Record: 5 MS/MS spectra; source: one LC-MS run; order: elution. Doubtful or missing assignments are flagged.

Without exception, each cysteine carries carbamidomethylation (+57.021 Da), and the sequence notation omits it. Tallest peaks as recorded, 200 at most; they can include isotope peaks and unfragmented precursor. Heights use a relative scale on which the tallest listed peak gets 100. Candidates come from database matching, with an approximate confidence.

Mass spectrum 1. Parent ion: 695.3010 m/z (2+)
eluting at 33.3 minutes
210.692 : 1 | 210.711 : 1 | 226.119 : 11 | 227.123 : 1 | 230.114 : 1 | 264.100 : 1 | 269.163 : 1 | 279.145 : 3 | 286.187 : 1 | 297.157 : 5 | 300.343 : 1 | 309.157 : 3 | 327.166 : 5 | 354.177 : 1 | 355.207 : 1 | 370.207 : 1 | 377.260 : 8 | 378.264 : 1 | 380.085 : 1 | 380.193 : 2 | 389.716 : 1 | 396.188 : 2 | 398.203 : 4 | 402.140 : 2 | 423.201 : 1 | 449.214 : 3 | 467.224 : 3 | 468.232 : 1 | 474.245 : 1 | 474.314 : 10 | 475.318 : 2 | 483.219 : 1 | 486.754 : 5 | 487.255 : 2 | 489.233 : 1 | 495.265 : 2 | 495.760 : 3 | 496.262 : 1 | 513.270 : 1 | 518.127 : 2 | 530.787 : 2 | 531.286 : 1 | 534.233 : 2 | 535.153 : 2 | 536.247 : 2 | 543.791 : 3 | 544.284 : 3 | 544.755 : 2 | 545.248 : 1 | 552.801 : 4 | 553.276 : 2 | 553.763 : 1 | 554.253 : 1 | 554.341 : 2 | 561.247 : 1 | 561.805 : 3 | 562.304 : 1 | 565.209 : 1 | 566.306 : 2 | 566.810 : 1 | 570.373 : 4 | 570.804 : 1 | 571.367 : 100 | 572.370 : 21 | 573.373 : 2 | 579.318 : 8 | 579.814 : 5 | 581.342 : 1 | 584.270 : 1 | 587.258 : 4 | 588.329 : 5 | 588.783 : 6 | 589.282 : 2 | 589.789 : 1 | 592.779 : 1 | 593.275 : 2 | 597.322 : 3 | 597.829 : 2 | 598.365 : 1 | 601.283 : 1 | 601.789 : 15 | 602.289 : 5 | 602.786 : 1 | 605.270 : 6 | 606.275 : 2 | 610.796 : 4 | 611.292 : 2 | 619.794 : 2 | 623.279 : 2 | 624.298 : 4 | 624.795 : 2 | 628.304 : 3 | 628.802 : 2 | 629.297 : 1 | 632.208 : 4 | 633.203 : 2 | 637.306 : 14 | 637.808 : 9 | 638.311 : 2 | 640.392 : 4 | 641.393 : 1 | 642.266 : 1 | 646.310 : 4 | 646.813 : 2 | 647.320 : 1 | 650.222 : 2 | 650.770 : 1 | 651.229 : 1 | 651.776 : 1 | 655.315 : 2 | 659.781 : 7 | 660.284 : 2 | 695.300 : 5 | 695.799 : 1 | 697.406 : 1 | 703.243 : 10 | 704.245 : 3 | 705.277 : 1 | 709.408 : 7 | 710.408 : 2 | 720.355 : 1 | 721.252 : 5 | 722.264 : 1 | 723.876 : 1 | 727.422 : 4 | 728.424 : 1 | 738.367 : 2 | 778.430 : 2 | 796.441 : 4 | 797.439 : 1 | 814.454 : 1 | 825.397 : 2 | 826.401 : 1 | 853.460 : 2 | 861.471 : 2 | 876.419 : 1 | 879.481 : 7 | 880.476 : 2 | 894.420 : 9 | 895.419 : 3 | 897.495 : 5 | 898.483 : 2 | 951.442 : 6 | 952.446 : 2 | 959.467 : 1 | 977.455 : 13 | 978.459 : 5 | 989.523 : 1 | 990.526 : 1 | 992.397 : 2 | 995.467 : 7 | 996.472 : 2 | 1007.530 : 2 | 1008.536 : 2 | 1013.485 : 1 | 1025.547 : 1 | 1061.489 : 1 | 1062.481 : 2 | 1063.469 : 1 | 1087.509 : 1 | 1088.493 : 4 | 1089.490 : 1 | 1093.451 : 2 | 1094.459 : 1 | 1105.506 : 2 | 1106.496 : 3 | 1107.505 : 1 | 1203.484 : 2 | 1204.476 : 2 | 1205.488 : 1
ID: APQTS[+79.9663]SS[+79.9663]PPPVR[+6.0201]
ID confidence: very strong, 98%
Peak assignments: int(PQ) (226.119), int(PQ) isotope (227.123), int(QT) (230.114), a3 (269.163), b3-H2O (279.145), b3 (297.157), int(PQT-H2O) (309.157), int(PQT) (327.166), a4 (370.207), y3 (377.260), y3 isotope (378.264), b4-H2O (380.193), b4 (398.203), b5-H3PO4 (467.224), y4 (474.314), y4 isotope (475.318), b6-H3PO4 (554.253), y5-NH3 (554.341), b5 (565.209), y5 (571.367), y5 isotope (572.370), y5 2nd isotope (573.373), y11-H3PO4^2 (610.796), y6-H3PO4 (640.392), y6-H3PO4 isotope (641.393), parent-H3PO4^2 (646.310), parent-H3PO4^2 isotope (646.813), parent-H3PO4^2 2nd isotope (647.320), y11-H2O^2 (650.770), y11^2 (659.781), y11^2 isotope (660.284), parent^2 (695.300), parent^2 isotope (695.799), y6-H2O (720.355), b7-H3PO4 (721.252), y7-H3PO4 (727.422), y7-H3PO4 isotope (728.424), y6 (738.367), y7 (825.397), y7 isotope (826.401), y8-H3PO4 (894.420), y8-H3PO4 isotope (895.419), y8 (992.397), y9-H3PO4 (995.467), y9-H3PO4 isotope (996.472), y9 (1093.451), y9 isotope (1094.459), y10-H2O (1203.484), y10-NH3 (1204.476), y10-NH3 isotope (1205.488)

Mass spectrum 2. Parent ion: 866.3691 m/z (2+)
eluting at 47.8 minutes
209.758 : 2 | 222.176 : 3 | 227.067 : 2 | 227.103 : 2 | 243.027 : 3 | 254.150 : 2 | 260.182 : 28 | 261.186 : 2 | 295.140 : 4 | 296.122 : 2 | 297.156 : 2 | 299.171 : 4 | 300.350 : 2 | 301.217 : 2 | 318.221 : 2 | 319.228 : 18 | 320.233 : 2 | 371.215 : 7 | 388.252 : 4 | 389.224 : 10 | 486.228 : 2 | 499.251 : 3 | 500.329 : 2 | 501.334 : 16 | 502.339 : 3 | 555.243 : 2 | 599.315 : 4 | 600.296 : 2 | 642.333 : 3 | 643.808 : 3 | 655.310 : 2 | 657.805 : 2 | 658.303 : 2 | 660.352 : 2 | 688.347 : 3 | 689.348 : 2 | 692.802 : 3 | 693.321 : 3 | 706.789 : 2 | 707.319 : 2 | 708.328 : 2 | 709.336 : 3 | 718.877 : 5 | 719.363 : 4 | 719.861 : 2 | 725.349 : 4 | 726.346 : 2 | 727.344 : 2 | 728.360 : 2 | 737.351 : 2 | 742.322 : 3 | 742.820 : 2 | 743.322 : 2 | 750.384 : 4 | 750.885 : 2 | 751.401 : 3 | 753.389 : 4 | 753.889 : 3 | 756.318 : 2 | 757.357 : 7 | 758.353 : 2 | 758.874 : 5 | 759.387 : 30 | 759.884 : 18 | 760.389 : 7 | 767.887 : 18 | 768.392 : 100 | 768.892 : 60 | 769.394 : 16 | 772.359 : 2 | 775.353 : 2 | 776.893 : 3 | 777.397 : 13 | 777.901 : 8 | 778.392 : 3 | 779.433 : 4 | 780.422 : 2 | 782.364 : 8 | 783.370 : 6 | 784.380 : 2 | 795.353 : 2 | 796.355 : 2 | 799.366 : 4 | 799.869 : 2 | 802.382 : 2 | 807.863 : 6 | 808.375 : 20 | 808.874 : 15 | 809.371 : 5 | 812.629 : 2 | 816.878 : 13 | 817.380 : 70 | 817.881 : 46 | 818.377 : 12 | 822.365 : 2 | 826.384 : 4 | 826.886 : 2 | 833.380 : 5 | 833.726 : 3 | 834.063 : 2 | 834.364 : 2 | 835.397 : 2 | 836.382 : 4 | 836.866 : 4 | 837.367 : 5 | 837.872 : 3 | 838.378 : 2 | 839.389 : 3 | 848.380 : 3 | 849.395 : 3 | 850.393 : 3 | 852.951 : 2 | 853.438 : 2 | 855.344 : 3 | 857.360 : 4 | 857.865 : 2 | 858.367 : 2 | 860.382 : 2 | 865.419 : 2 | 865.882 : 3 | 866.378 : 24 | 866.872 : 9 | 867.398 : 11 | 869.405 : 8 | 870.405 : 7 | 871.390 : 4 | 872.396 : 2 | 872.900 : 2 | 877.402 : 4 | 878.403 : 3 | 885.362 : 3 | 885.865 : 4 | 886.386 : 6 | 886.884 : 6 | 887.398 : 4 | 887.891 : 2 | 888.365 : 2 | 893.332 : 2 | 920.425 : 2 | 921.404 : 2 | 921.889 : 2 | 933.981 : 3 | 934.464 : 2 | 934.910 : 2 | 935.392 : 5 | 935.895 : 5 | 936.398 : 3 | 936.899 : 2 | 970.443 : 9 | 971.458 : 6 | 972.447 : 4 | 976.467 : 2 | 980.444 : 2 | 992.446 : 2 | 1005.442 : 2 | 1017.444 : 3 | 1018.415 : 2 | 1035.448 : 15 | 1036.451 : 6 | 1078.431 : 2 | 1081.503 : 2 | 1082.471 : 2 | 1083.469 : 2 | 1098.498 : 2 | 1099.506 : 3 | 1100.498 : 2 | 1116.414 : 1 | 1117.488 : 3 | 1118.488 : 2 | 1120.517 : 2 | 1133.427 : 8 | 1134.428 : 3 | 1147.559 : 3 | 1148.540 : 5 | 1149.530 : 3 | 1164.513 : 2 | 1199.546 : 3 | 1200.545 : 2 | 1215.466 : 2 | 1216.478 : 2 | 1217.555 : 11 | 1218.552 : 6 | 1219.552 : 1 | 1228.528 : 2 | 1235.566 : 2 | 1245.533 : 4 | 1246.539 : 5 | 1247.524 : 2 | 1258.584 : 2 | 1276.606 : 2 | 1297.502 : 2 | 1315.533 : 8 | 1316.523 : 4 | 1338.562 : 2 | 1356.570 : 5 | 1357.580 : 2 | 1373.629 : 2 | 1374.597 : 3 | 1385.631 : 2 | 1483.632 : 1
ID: R[+6.0201]PEPS[+79.9663]SDYDLS[+79.9663]PAK[+4.0251]
ID confidence: weak, 50%
Other contenders: R[+6.0201]PEPSS[+79.9663]DYDLS[+79.9663]PAK[+4.0251] (weak, 45%)
These differ only in where the modification sits.
Peak assignments (top candidate): y2 (222.176), b2 (260.182), b2 isotope (261.186), y3-H2O (301.217), y3 (319.228), y3 isotope (320.233), b3-H2O (371.215), y4-H3PO4 (388.252), b3 (389.224), y4 (486.228), y5-H3PO4 (501.334), y5-H3PO4 isotope (502.339), y5 (599.315), b6-H3PO4 (642.333), b12-H3PO4^2 (706.789), b13-H3PO4^2 (742.322), b13-H3PO4^2 isotope (742.820), b13-H3PO4^2 2nd isotope (743.322), b7-H3PO4 (757.357), b7-H3PO4 isotope (758.353), y7-H3PO4 (779.433), parent-H3PO4^2 (817.380), parent-H3PO4^2 isotope (817.881), parent-H3PO4^2 2nd isotope (818.377), b7 (855.344), parent-H2O^2 (857.360), parent-H2O^2 isotope (857.865), parent-H2O^2 2nd isotope (858.367), y7-NH3 (860.382), y7 (877.402), y7 isotope (878.403), b8-H3PO4 (920.425), b9-H3PO4 (1035.448), b9-H3PO4 isotope (1036.451), b9-NH3 (1116.414), b9 (1133.427), b9 isotope (1134.428), b10-H3PO4 (1148.540), y11-H3PO4 (1245.533), y11-H3PO4 isotope (1246.539), b11-H3PO4 (1315.533), y12-H3PO4 (1374.597), b13-H3PO4 (1483.632)

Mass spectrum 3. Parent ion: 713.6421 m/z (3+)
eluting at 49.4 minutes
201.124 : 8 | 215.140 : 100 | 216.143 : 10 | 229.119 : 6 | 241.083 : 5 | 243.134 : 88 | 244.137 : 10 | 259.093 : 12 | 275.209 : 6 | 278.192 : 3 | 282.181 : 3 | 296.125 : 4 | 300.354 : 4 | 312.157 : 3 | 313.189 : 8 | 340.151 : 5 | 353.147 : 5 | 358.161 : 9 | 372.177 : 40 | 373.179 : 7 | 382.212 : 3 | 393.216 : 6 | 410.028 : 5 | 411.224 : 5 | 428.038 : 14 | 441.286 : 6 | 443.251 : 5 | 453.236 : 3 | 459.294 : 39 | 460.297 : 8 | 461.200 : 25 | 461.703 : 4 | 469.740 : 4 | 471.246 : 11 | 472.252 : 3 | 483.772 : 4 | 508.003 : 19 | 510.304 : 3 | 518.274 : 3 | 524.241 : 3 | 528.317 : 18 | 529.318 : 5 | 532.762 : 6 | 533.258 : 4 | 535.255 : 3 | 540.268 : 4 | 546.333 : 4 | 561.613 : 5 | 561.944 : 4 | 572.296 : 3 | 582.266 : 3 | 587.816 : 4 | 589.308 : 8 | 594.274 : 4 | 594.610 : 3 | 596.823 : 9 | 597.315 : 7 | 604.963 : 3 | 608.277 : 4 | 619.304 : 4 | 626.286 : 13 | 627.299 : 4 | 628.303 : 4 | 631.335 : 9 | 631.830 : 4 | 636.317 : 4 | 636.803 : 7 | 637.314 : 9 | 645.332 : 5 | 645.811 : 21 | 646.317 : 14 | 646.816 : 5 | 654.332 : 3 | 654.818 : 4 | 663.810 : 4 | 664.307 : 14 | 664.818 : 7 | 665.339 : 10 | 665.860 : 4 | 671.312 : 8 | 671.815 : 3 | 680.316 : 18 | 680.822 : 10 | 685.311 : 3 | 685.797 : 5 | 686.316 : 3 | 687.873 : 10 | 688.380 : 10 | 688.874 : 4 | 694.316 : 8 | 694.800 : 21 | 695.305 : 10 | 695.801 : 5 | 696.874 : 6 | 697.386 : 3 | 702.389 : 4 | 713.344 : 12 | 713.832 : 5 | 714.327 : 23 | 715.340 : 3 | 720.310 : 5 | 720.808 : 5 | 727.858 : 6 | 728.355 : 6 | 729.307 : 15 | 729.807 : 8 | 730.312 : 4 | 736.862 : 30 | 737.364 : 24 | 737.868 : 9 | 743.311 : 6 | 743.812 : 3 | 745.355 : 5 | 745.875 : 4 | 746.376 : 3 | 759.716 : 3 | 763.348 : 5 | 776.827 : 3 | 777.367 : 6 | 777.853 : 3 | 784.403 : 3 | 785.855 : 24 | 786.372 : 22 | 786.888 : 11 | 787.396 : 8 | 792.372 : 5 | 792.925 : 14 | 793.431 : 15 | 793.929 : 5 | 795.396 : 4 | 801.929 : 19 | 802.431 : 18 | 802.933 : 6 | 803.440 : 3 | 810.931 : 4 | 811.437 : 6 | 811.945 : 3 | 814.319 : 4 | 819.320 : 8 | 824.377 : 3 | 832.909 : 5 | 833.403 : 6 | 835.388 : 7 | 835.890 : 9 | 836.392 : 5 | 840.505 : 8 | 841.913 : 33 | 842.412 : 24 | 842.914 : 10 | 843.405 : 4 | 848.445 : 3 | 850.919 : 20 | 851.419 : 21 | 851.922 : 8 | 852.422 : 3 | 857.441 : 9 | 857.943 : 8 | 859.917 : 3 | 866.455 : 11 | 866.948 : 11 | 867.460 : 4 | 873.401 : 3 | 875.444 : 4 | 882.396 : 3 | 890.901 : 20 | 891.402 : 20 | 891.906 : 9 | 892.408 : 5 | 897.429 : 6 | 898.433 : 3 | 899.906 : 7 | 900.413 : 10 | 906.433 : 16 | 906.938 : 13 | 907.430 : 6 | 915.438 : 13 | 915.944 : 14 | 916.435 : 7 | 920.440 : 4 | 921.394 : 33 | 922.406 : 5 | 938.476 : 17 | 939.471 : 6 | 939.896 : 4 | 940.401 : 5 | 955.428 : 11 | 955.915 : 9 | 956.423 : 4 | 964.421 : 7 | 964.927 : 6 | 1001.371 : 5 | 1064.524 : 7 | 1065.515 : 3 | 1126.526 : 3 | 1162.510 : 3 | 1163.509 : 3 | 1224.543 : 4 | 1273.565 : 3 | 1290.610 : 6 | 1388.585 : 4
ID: IEEVLS[+79.9663]PEGS[+79.9663]PSKS[+79.9663]PSKK
ID confidence: strong, 95%
Peak assignments: int(EV-CO) (201.124), a2 (215.140), a2 isotope (216.143), int(EV) (229.119), int(EE-H2O) (241.083), b2 (243.134), b2 isotope (244.137), int(EE) (259.093), y2 (275.209), int(PSK) (313.189), int(EEV-H2O) (340.151), int(EEV) (358.161), b3 (372.177), b3 isotope (373.179), y4-H2O (441.286), a4 (443.251), b4-H2O (453.236), y4 (459.294), y4 isotope (460.297), y8^2 (469.740), b4 (471.246), b4 isotope (472.252), y5-H3PO4 (528.317), y5-H3PO4 isotope (529.318), y10-H3PO4^2 (532.762), y5-H2O (608.277), y5 (626.286), y12-H3PO4^2 (645.811), y12-H3PO4^2 isotope (646.317), y12-H3PO4^2 2nd isotope (646.816), y12-H2O^2 (685.797), y12^2 (694.800), y12^2 isotope (695.305), y12^2 2nd isotope (695.801), y13-H3PO4^2 (729.307), y13-H3PO4^2 isotope (729.807), y13-H3PO4^2 2nd isotope (730.312), y14-H3PO4^2 (785.855), y15-H3PO4^2 (835.388), y15-H3PO4^2 isotope (835.890), y15-H3PO4^2 2nd isotope (836.392), y8-H3PO4 (840.505), y16-H3PO4^2 (899.906), y16-H3PO4^2 isotope (900.413), y8 (938.476), y16-H2O^2 (939.896), y16-H2O^2 isotope (940.401), y17-H3PO4^2 (964.421), y17-H3PO4^2 isotope (964.927), y10-H3PO4 (1064.524), y10 (1162.510), y10 isotope (1163.509), y12-H3PO4 (1290.610), y12 (1388.585)

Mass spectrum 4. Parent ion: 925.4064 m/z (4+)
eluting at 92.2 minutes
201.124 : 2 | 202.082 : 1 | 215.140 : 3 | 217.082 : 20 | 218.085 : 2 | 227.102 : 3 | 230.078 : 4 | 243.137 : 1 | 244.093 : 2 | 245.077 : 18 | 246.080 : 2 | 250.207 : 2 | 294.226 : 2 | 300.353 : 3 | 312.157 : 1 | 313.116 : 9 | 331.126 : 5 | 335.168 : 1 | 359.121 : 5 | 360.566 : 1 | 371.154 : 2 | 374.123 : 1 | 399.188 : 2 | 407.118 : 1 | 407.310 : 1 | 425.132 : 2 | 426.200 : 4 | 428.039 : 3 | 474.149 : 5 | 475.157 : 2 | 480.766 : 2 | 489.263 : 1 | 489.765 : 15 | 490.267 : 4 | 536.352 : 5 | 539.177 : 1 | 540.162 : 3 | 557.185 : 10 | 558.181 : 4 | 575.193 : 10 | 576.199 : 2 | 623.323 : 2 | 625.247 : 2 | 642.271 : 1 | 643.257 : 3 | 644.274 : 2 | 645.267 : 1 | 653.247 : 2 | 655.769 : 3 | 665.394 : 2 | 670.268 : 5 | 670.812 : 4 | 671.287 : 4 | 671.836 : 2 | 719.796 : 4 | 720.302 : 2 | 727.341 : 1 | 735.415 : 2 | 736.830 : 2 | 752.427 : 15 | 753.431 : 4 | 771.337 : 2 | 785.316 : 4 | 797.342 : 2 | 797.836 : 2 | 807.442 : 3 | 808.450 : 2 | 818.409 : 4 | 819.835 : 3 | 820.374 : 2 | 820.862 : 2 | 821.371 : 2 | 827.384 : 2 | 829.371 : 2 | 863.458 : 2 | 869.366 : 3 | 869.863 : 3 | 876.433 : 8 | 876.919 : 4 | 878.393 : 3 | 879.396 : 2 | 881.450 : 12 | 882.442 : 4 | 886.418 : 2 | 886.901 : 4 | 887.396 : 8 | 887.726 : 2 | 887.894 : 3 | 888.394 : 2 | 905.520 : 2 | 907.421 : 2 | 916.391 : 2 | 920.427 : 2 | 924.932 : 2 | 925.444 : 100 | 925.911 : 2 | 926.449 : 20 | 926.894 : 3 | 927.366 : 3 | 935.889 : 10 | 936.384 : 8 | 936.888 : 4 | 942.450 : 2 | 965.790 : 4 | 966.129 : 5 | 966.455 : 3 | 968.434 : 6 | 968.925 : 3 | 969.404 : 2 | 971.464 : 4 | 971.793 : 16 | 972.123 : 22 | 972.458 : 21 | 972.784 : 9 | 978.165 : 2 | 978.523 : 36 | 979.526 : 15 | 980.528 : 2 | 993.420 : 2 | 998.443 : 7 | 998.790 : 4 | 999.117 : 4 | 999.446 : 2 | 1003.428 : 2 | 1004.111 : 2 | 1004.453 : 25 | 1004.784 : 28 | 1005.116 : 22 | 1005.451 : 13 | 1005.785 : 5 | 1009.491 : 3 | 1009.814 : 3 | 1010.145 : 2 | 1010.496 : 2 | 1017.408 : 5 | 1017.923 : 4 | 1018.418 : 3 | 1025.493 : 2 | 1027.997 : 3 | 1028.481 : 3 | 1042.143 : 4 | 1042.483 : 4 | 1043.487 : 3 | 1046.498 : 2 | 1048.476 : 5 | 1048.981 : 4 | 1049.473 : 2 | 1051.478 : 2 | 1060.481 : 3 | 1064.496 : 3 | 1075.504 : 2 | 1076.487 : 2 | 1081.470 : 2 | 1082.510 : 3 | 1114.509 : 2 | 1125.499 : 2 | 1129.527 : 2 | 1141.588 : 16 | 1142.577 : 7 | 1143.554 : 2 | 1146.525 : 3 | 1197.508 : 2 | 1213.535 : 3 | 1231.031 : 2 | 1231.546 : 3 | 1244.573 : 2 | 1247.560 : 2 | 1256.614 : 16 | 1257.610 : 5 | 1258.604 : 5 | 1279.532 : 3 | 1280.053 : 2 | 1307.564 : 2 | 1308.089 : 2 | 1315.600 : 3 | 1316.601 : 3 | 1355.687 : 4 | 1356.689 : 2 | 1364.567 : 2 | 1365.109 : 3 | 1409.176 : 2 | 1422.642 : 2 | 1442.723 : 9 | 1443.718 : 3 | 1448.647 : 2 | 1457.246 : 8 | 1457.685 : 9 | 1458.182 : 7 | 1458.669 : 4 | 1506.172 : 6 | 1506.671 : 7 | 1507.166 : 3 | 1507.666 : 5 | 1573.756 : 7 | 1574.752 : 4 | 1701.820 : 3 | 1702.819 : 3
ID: DENDTIPSVDTSR[+6.0201]S[+79.9663]PCHQMSVDYPESEEILR[+6.0201]
ID confidence: weak, 60%
Other contenders: DENDTIPSVDTS[+79.9663]R[+6.0201]SPCHQMSVDYPESEEILR[+6.0201] (very weak, 15%); DENDTIPSVDT[+79.9663]SR[+6.0201]SPCHQMSVDYPESEEILR[+6.0201] (very weak, 10%); DENDTIPS[+79.9663]VDTSR[+6.0201]SPCHQMSVDYPESEEILR[+6.0201] (very weak, 10%)
These differ only in where the modification sits.
Peak assignments (top candidate): int(ND-CO) (202.082), int(TI) (215.140), a2 (217.082), a2 isotope (218.085), int(PE) (227.102), int(ND) (230.078), int(EI) (243.137), int(EN) (244.093), b2 (245.077), b2 isotope (246.080), y2 (294.226), a3 (331.126), b3 (359.121), int(PSVD) (399.188), y3 (407.310), b4 (474.149), b4 isotope (475.157), y8^2 (489.765), y8^2 isotope (490.267), y4 (536.352), b5-H2O (557.185), b5 (575.193), b5 isotope (576.199), y5 (665.394), b6-H2O (670.268), y6 (752.427), y6 isotope (753.431), y7-H2O (863.458), y8 (978.523), y8 isotope (979.526), y8 2nd isotope (980.528), y25^3 (1004.453), y25^3 isotope (1004.784), y25^3 2nd isotope (1005.116), y25^3 3rd isotope (1005.451), y26^3 (1042.143), y26^3 isotope (1042.483), y17^2 (1048.476), y17^2 isotope (1048.981), y9 (1141.588), y20-H2O^2 (1247.560), y10 (1256.614), y10 isotope (1257.610), y10 2nd isotope (1258.604), b22^2 (1279.532), y22-H3PO4^2 (1315.600), y11 (1355.687), y11 isotope (1356.689), y12 (1442.723), y12 isotope (1443.718), y24-H2O^2 (1448.647), y25^2 (1506.172), y25^2 isotope (1506.671), y25^2 2nd isotope (1507.166), y25^2 3rd isotope (1507.666), y13 (1573.756), y13 isotope (1574.752), y14 (1701.820), y14 isotope (1702.819)

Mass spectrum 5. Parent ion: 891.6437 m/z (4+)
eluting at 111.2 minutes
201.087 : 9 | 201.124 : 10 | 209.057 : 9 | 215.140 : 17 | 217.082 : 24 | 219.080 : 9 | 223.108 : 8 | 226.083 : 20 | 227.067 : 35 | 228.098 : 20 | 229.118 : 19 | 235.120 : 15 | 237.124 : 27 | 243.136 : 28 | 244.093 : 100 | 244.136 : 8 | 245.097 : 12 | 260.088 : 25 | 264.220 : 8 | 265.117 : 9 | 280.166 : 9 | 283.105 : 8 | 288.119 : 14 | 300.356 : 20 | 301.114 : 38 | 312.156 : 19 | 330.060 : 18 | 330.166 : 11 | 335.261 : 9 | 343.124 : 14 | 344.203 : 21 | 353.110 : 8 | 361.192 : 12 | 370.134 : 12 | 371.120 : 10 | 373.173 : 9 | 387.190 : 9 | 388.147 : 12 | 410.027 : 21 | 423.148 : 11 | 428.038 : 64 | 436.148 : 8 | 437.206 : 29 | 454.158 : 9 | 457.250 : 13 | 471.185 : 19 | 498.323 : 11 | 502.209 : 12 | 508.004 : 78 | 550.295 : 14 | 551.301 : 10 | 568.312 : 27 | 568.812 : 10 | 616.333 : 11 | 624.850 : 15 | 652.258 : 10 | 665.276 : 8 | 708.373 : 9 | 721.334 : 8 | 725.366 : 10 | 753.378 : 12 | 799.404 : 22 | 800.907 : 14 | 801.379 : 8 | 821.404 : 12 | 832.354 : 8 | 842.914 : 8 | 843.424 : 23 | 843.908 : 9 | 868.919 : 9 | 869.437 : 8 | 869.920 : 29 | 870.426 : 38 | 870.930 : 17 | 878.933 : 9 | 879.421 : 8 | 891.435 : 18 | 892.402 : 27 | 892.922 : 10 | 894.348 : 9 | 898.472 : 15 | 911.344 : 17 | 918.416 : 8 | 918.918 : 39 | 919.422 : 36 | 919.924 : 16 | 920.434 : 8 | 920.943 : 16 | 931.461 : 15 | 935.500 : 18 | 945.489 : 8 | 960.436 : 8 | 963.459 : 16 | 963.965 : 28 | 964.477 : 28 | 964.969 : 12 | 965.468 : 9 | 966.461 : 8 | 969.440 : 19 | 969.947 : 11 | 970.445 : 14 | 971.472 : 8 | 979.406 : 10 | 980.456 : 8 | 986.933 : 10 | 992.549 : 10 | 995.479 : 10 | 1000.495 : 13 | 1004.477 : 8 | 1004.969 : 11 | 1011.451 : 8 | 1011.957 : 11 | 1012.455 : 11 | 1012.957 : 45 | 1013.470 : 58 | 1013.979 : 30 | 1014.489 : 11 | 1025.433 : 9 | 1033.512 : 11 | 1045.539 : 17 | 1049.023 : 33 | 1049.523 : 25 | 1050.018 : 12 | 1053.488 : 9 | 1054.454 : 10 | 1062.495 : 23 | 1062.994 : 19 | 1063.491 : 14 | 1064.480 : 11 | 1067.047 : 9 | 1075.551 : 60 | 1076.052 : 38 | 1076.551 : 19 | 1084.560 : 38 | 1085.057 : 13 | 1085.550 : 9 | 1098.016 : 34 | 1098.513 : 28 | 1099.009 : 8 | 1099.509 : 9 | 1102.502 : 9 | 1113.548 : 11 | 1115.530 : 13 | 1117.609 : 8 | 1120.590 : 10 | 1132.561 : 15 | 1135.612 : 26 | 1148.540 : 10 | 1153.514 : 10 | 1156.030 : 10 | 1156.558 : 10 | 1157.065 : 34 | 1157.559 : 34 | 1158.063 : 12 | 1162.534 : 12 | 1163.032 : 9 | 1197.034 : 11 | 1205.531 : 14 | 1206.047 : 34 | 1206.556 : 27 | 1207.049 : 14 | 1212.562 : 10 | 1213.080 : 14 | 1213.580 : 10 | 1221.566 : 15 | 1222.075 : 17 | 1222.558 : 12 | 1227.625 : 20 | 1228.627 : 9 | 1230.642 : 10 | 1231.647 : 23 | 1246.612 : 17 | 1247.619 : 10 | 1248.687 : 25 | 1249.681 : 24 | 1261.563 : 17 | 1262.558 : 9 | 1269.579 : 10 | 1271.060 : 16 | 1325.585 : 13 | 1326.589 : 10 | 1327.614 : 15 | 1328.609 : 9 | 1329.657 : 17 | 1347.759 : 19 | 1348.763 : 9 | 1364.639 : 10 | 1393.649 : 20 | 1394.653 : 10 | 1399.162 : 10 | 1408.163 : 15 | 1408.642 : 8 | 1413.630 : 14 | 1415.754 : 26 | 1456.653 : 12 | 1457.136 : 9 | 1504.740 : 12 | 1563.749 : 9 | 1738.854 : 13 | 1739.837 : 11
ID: DQGSTYSGDLESEAVSTPHS[+79.9663]WEEELNHYALK[+4.0251]
ID confidence: very strong, 99%
Peak assignments: b2-H2O (226.083), b2-NH3 (227.067), b2 (244.093), b2 isotope (245.097), int(SGD) (260.088), y2 (264.220), b3-H2O (283.105), int(SEA) (288.119), b3 (301.114), int(LES-H2O) (312.156), int(LES) (330.166), y3 (335.261), b4-H2O (370.134), b4-NH3 (371.120), int(SGDL) (373.173), int(SEAV) (387.190), b4 (388.147), b5-H2O (471.185), y4 (498.323), b6 (652.258), y13-H3PO4^2 (821.404), b9 (911.344), y14^2 (918.918), y14^2 isotope (919.422), y14^2 2nd isotope (919.924), y15-H2O^2 (960.436), y16-H3PO4^2 (963.965), y15^2 (969.440), y15^2 isotope (969.947), y15^2 2nd isotope (970.445), y16^2 (1012.957), y18-H3PO4^2 (1049.023), y18-H3PO4^2 isotope (1049.523), y18-H3PO4^2 2nd isotope (1050.018), y17-H2O^2 (1053.488), y17^2 (1062.495), y17^2 isotope (1062.994), y17^2 2nd isotope (1063.491), y18^2 (1098.016), y18^2 isotope (1098.513), y18^2 2nd isotope (1099.009), y18^2 3rd isotope (1099.509), y19-H3PO4^2 (1113.548), y9 (1120.590), y20-H3PO4^2 (1157.065), y20-H3PO4^2 isotope (1157.559), y20-H3PO4^2 2nd isotope (1158.063), y19^2 (1162.534), y19^2 isotope (1163.032), y20-H2O^2 (1197.034), y20^2 (1206.047), y20^2 isotope (1206.556), y20^2 2nd isotope (1207.049), y21-H2O^2 (1261.563), y25^2 (1456.653), y12-H3PO4 (1504.740), y14-H3PO4 (1738.854)

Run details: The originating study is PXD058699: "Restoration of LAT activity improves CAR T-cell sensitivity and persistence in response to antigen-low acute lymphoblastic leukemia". The sample was taken from Homo sapiens. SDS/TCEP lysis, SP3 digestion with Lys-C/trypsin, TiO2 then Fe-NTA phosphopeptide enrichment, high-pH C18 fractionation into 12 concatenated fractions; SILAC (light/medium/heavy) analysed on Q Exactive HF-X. The sample: strain: Jurkat (CD22BBz CAR clone) co-incubated with NALM6; material: cells; time: 15 min co-incubation; extract: phosphopeptides (TiO2 and Fe-NTA enrichment); fraction: high pH fraction 6. Protease used: trypsin. How were the spectra acquired? On Q Exactive HF-X, using HCD.